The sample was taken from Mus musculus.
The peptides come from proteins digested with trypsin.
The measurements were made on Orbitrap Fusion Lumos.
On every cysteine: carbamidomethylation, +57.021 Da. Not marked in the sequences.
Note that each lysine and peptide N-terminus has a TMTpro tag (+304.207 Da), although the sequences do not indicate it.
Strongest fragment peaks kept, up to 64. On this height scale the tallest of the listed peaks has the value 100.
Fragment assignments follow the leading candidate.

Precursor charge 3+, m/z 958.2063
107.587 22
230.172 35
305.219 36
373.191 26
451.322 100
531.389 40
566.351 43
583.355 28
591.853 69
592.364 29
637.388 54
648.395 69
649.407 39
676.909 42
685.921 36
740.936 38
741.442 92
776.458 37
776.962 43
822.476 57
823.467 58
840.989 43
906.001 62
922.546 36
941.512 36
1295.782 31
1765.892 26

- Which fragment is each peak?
  - 451.322: y1
- 566.351: y2
- 637.388: y3
- 822.476: y5
- 591.853: b6^2
- 1295.782: b7
- 648.395: b7^2
- 676.909: b8^2
- 740.936: b9^2
- 776.458: b10^2
- 840.989: b11^2
- 776.962: b10^2 iso1

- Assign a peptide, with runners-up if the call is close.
  KSGETALGQAEEAAVGQADK
ID confidence: high

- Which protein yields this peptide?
  A-kinase anchor protein 5 (Akap5, D3YVF0), residues 298 to 317.

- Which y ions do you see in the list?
  y1, y2, y3 and y5.

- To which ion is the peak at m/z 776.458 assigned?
  Peak at m/z 776.458, assigned b10^2: the first 10 residues (KSGETALGQA), charge 2+.

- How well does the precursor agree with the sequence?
  Calculated m/z: 958.1993; error: +7.3 ppm.